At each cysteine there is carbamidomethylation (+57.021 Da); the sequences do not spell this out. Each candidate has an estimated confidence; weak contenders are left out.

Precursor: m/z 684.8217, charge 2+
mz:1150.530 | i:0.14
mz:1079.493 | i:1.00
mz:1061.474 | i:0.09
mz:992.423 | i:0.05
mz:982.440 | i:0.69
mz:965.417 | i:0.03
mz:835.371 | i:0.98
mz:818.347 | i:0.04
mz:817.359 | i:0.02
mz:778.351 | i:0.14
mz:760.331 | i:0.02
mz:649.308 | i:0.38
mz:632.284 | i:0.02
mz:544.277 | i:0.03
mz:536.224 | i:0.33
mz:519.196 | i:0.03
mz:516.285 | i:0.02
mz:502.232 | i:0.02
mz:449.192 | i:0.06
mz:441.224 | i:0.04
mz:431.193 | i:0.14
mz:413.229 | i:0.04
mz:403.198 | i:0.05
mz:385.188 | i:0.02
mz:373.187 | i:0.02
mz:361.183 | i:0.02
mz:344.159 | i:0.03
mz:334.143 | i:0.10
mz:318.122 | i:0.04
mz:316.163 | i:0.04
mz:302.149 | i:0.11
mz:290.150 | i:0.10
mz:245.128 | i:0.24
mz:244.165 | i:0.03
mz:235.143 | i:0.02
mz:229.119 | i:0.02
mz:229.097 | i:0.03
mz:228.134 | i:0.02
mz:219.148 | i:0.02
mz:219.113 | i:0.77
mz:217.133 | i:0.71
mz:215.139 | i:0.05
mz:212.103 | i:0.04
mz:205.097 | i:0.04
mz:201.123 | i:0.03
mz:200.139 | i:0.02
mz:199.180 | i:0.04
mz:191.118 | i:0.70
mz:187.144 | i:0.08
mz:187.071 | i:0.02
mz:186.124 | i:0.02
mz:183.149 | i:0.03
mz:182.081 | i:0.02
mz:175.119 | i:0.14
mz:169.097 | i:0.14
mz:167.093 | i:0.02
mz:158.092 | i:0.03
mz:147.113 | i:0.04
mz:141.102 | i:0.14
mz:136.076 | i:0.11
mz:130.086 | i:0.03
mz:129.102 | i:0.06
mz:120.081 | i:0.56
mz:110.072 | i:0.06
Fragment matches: y1 +R at 175.12, y3 +NC at 449.19, y4 +S at 536.22, y5 +I at 649.31, y6 +E at 778.35, y7 +G at 835.37, y8 +F at 982.44, y9 +P at 1079.49, y10 +A at 1150.53, b2 +AF at 219.11, b3 +A at 290.15, y1-17 at 158.09, y2-17 at 318.12, y4-17 at 519.20, y5-17 at 632.28, y7-18 at 817.36, y7-17 at 818.35, y8-17 at 965.42, y9-18 at 1061.47, a2 at 191.12, internal AP-28 at 141.10, internal AP at 169.10, internal GE at 187.07, internal IS at 201.12, internal FG at 205.10, internal PF-28 at 217.13, internal PF at 245.13, internal PFG at 302.15, internal FAP at 316.16, internal APFG at 373.19, internal PFGE at 431.19, internal PFGEI at 544.28, immonium F at 120.08
Rank 1: AFAPFGEISNCR
Conf.: 99%
Mods: only the fixed ones
Molecular formula: C60H89N17O18S
Mass error: -0.3 ppm
Explained intensity: 87%
Backbone bonds with an ion: 9 of 11
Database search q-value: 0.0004
Termini: one end was not made by the enzyme
Residues whose order the peaks leave open: A1-F2, N10-C11

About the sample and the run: The study covers Spodoptera frugiperda and Trichoplusia ni. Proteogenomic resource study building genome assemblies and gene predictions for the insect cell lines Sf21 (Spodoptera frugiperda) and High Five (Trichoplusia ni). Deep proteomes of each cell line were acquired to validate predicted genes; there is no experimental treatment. Sample details: strain: Sf21; material: cells; extract: tryptic peptides, high pH reversed-phase prefractionated; method: MaxQuant Andromeda peak list, HCD FTMS. Digested with trypsin. Fragment peaks have been charge-reduced to 1+ wherever their charge could be determined.